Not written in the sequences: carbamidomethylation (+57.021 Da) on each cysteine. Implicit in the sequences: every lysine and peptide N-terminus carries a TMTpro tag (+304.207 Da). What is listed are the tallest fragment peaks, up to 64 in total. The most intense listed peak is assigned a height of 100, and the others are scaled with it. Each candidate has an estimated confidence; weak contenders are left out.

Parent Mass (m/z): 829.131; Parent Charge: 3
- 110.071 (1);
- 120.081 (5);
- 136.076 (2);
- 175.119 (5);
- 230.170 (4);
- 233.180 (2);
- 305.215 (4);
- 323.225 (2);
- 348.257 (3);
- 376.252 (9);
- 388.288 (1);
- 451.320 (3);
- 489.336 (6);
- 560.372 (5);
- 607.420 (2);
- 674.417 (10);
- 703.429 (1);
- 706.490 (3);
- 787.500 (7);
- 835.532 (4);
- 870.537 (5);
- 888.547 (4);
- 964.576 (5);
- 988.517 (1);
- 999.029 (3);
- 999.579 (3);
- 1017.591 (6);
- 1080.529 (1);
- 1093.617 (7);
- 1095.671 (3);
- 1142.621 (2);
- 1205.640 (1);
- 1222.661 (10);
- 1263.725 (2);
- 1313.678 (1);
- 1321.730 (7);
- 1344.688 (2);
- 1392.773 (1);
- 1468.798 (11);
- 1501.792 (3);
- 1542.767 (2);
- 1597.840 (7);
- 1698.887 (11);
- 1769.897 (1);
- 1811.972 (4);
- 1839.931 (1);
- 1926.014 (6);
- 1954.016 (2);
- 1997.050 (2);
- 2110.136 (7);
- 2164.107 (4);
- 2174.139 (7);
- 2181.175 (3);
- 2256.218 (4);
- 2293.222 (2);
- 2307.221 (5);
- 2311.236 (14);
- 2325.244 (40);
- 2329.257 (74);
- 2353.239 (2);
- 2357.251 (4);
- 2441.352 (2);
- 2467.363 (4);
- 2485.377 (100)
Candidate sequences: {"ALANLTEFVEEEEVKR": "99%"}
Bond coverage: 15 of 15
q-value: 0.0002
Protein: Protein tyrosine phosphatase domain-containing protein 1 (Ptpdc1, A6J6Y8)
Position in protein: 640-655
Taxon: Rattus norvegicus
Order not fixed by the main ion series: none
Peak labels: immonium F 120.081 | y1 175.119 | intact tag 305.215 | a1 348.257 | b1 376.252 | b2 489.336 | b3 560.372 | y2 607.420 | b4 674.417 | y3 706.490 | b5 787.500 | y4 835.532 | b6-H2O 870.537 | b6 888.547 | y5 964.576 | y14++ 999.029 | b7-H2O 999.579 | b7 1017.591 | y6 1093.617 | y7-NH3 1205.640 | y7 1222.661 | b9 1263.725 | y8 1321.730 | b10 1392.773 | y9 1468.798 | y10 1597.840 | y11 1698.887 | y12 1811.972 | y13 1926.014 | y14 1997.050 | y15 2110.136 | parent 2485.377

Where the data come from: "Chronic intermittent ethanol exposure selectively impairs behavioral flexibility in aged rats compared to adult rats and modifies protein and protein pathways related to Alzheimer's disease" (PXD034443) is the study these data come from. The sample was sourced from Rattus norvegicus. Conditions of this sample: material: hippocampus; time: young adult (8 weeks old at start); tmt mix: ethanol gavage and water gavage rats; fraction: 22. The protease used was trypsin. Acquired on Q Exactive HF.